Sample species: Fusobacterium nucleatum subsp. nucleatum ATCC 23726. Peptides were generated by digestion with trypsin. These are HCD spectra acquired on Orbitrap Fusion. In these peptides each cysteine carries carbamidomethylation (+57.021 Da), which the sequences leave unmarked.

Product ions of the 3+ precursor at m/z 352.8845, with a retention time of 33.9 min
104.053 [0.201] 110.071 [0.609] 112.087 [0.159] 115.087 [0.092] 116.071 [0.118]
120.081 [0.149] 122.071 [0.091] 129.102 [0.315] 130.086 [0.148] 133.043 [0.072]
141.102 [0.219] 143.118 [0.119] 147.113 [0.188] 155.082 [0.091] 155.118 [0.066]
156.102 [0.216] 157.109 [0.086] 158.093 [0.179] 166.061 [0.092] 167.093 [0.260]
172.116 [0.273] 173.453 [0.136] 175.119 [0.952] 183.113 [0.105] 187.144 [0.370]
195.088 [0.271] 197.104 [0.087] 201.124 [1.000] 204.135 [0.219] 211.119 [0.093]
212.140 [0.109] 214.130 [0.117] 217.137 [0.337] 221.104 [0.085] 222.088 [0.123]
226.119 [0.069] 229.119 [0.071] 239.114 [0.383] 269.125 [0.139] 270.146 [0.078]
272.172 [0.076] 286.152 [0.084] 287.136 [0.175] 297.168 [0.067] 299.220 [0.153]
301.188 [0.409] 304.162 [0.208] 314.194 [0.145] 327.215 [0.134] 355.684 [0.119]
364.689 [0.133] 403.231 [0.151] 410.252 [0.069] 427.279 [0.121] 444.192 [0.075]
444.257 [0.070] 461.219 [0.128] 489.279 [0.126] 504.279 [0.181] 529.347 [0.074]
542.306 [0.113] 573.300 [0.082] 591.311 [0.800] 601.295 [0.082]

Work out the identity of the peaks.
175.119 y1 | 158.093 y1-NH3 | 112.087 R-NH3 immonium | 299.220 a3 | 314.194 y2-NH3 | 327.215 b3 | 427.279 y3-NH3 | 214.130 b2 | 542.306 b5 | 197.104 b2-NH3 | 157.109 y1-H2O | 410.252 b4-H2O

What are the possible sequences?
RGLTNAIRR [confident]

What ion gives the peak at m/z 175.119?
m/z 175.119 is due to y1, that is, the last residue (R), charge 1+.